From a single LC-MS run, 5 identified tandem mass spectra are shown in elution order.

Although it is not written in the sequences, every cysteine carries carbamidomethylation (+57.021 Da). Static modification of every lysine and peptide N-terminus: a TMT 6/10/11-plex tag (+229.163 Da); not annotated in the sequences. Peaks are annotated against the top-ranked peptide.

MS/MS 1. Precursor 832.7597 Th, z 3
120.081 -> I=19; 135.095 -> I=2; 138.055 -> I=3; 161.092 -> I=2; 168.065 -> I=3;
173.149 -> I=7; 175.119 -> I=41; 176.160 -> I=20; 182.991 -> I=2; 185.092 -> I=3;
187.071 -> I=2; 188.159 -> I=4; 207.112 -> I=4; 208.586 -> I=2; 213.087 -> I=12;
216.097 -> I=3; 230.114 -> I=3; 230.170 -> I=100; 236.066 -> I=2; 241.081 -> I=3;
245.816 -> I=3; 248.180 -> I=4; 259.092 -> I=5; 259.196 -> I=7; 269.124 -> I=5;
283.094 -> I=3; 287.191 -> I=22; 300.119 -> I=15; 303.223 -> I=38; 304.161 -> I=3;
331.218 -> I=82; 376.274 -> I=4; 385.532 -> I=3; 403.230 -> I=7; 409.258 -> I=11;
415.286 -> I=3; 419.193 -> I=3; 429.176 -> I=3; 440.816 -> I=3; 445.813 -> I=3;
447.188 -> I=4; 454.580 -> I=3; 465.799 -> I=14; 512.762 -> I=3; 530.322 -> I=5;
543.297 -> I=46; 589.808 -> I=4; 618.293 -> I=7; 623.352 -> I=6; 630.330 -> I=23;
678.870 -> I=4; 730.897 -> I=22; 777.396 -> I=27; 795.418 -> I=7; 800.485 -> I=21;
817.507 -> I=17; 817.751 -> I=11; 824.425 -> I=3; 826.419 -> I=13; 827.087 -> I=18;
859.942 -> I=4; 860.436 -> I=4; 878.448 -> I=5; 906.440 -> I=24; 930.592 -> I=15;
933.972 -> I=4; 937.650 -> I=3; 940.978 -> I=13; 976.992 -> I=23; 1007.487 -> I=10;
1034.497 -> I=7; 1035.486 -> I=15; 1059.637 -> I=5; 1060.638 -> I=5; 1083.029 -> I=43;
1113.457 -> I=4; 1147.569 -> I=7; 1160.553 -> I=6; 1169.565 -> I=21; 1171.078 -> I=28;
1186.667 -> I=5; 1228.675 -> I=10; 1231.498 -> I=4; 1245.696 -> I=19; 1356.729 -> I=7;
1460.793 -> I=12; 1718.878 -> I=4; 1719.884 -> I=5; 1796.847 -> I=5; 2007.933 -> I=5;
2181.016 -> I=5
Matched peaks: 175.119 is y(1) | 304.161 is y(2) | 403.230 is y(3) | 817.507 is y(5) | 409.258 is y(5)++ | 930.592 is y(6) | 465.799 is y(6)++ | 1059.637 is y(7) | 530.322 is y(7)++ | 1245.696 is y(9) | 623.352 is y(9)++ | 1460.793 is y(11) | 730.897 is y(11)++ | 795.418 is y(12)++ | 1718.878 is y(13) | 859.942 is y(13)++ | 976.992 is y(15)++ | 1034.497 is y(16)++ | 1083.029 is y(17)++ | 331.218 is b(1) | 543.297 is b(3) | 630.330 is b(4) | 777.396 is b(5) | 906.440 is b(6) | 1035.486 is b(7) | 800.485 is y(5)-NH3 | 1228.675 is y(9)-NH3 | 1356.729 is y(10)-NH3 | 678.870 is y(10)-NH3++ | 303.223 is a(1) | 878.448 is a(6) | 1007.487 is a(7) | 826.419 is precursor-H2O+++ | 185.092 is internal-PD-CO | 187.071 is internal-GE | 213.087 is internal-PD | 216.097 is internal-SQ | 241.081 is internal-EE-H2O | 259.092 is internal-EE | 300.119 is internal-PDS | 415.286 is internal-GK | 447.188 is internal-PDSF | 120.081 is immonium F | 230.170 is tag ion | 1060.638 is y(7) 13C | 1719.884 is y(13) 13C
Candidate peptides:
1) TPDSFEESQGEEIGKVER isolated at M+1 (secure, 99%)

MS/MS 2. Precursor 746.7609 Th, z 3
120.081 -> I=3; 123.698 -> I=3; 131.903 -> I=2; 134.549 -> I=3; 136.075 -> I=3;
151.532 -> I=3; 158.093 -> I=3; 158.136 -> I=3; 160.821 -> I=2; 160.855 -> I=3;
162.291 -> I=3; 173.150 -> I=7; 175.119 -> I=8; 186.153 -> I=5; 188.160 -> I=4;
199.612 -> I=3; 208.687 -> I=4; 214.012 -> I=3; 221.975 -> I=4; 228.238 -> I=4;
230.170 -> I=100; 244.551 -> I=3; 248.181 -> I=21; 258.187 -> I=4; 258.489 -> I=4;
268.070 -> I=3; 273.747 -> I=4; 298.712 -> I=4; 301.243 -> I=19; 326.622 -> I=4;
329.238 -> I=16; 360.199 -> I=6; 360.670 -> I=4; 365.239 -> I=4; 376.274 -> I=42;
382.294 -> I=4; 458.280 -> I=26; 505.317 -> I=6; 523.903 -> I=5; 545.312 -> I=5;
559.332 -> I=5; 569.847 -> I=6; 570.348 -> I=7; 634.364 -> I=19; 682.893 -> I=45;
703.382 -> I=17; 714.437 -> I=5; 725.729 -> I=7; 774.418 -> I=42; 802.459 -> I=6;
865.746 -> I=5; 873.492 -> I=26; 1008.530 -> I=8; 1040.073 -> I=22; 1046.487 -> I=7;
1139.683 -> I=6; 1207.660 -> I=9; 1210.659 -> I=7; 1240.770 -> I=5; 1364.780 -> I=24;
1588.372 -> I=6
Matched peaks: 376.274 is y(1) | 505.317 is y(2) | 634.364 is y(3) | 569.847 is y(5)++ | 1364.780 is y(7) | 682.893 is y(7)++ | 329.238 is b(1) | 458.280 is b(2) | 545.312 is b(3) | 703.382 is b(5) | 774.418 is b(6) | 873.492 is b(7) | 802.459 is b(11)++ | 301.243 is a(1) | 120.081 is immonium F | 230.170 is tag ion | 570.348 is y(5)++ 13C
Candidate peptides:
1) VESTGAVPEFKEEK isolated at M+1 (secure, 99%)

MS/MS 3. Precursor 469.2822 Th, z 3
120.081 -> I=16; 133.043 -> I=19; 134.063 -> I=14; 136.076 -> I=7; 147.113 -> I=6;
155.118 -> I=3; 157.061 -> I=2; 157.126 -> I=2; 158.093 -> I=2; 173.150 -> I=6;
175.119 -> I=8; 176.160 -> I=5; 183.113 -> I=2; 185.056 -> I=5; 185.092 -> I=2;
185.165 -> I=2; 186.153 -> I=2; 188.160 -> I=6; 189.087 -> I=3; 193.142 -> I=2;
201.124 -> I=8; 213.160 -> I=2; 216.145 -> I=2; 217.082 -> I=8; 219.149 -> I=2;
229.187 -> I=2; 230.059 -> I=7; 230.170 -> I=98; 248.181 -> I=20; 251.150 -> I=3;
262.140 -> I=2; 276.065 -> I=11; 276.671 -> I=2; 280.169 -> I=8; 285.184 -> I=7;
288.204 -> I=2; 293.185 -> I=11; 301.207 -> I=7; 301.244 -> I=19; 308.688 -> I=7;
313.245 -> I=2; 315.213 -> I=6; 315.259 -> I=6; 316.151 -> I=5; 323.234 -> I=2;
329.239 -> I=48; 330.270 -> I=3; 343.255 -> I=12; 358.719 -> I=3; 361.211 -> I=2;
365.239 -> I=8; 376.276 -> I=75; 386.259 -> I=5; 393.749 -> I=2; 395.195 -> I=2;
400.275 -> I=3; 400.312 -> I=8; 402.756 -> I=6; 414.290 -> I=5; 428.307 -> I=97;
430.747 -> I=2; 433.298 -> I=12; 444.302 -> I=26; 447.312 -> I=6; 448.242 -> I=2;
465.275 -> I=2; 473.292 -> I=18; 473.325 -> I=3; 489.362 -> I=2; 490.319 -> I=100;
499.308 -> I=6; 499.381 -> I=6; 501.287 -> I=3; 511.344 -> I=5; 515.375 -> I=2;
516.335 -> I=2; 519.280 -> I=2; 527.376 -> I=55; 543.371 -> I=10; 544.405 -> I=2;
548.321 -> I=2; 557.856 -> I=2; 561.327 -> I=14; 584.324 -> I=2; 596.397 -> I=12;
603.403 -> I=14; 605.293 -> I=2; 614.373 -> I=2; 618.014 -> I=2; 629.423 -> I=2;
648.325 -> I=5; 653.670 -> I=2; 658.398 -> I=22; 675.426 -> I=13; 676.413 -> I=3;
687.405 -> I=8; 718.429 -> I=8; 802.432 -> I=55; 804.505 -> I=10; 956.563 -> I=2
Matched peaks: 376.276 is y(1) | 490.319 is y(2) | 603.403 is y(3) | 718.429 is y(4) | 329.239 is b(1) | 428.307 is b(2) | 527.376 is b(3) | 687.405 is b(4) | 802.432 is b(5) | 473.292 is y(2)-NH3 | 301.244 is a(1) | 400.312 is a(2) | 499.381 is a(3) | 276.065 is internal-CD | 133.043 is immonium C(cam) | 230.170 is tag ion
Candidate peptides:
1) VVVCDINK isolated at M+1 (secure, 99%)

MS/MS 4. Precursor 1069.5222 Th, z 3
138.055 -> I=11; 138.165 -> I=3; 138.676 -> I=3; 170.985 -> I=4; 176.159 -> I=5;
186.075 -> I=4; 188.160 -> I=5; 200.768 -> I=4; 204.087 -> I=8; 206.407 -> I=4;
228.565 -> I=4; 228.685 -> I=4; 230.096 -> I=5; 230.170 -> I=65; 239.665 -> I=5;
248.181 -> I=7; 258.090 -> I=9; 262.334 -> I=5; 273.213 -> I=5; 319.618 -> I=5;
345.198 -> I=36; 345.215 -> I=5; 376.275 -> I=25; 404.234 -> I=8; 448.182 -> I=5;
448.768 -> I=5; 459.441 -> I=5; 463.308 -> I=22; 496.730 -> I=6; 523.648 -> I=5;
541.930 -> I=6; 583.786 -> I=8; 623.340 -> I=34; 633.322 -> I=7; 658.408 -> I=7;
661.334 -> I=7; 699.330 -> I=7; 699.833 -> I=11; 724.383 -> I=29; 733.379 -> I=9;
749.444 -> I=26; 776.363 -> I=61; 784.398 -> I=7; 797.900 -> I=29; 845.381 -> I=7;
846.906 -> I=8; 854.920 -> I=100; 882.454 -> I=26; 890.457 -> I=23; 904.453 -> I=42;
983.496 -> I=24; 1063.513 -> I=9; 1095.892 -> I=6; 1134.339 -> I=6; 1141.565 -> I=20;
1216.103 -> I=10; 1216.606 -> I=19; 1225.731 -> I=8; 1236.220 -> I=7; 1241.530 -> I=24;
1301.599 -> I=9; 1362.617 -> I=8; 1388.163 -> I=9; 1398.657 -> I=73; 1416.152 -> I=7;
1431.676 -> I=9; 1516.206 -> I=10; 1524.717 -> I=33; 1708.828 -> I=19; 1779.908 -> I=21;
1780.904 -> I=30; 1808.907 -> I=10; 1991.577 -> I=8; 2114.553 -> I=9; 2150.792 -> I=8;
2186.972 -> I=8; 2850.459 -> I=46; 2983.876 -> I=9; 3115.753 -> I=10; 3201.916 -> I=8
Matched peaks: 376.275 is y(1) | 463.308 is y(2) | 623.340 is y(3) | 724.383 is y(4) | 882.454 is y(6) | 983.496 is y(7) | 1141.565 is y(9) | 1301.599 is y(10) | 1398.657 is y(11) | 699.833 is y(11)++ | 345.198 is b(1) | 661.334 is b(4) | 776.363 is b(5) | 583.786 is b(8)++ | 633.322 is b(9)++ | 733.379 is b(11)++ | 797.900 is b(12)++ | 1708.828 is b(13) | 854.920 is b(13)++ | 904.453 is b(14)++ | 845.381 is b(6)-H2O | 404.234 is a(2) | 1063.513 is precursor-NH3+++ | 230.096 is internal-PC-CO | 258.090 is internal-PC | 230.170 is tag ion
Candidate peptides:
1) DSTQDSFRVVTENVPCGTTGTTCSK isolated at M+1 (secure, 99%)

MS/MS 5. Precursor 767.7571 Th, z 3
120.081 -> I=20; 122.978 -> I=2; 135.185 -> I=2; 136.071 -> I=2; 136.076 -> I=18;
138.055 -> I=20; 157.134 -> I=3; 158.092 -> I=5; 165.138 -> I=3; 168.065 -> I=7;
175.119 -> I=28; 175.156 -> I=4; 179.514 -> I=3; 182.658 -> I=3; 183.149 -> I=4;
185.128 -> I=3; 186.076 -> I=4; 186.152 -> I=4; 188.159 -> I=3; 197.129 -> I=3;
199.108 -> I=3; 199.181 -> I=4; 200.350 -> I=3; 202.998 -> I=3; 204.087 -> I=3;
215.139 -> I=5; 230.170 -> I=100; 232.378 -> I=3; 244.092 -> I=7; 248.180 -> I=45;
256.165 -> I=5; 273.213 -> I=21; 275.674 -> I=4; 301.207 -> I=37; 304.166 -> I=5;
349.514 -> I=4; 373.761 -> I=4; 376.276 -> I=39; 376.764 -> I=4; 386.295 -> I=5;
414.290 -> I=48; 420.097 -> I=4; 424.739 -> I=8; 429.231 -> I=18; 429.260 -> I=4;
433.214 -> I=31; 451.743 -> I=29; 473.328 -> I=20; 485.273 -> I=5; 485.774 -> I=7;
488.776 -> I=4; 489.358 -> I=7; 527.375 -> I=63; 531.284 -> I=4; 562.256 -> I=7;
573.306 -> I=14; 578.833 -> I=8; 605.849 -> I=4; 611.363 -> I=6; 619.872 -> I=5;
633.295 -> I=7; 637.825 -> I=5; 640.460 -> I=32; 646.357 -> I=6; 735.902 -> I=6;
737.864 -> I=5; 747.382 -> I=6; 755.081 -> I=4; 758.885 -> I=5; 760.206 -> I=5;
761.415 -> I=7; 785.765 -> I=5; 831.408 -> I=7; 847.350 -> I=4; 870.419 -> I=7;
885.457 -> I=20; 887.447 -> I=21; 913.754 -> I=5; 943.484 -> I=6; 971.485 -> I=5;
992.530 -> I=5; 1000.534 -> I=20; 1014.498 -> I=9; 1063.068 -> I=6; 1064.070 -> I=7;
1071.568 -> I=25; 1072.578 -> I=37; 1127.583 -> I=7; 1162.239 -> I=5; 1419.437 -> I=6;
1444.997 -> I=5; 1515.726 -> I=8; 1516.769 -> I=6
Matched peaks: 175.119 is y(1) | 433.214 is y(4) | 562.256 is y(5) | 633.295 is y(6) | 451.743 is y(8)++ | 737.864 is y(13)++ | 943.484 is y(17)++ | 301.207 is b(1) | 414.290 is b(2) | 527.375 is b(3) | 640.460 is b(4) | 1063.068 is b(18)++ | 158.092 is y(1)-NH3 | 885.457 is y(8)-NH3 | 1014.498 is y(9)-NH3 | 1127.583 is y(10)-NH3 | 273.213 is a(1) | 386.295 is a(2) | 761.415 is precursor-NH3+++ | 230.170 is tag ion
Candidate peptides:
1) ALLLQGSNEIEIRAEGNSR isolated at M+2 (probable, 95%)

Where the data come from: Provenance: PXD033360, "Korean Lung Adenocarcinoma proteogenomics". Organism: Homo sapiens. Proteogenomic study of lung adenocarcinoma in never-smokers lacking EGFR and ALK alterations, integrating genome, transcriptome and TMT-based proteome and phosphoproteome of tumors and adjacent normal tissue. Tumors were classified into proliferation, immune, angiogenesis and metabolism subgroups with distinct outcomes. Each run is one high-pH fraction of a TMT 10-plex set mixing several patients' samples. Sample details: material: lung tissue; clinical group: never-smoker lung adenocarcinoma without EGFR or ALK alteration; extract: tryptic peptides, high-pH reversed-phase fraction, global proteome; fraction: 8. Proteins were cut into peptides with trypsin. Tandem mass spectra were obtained on Q Exactive by means of HCD fragmentation.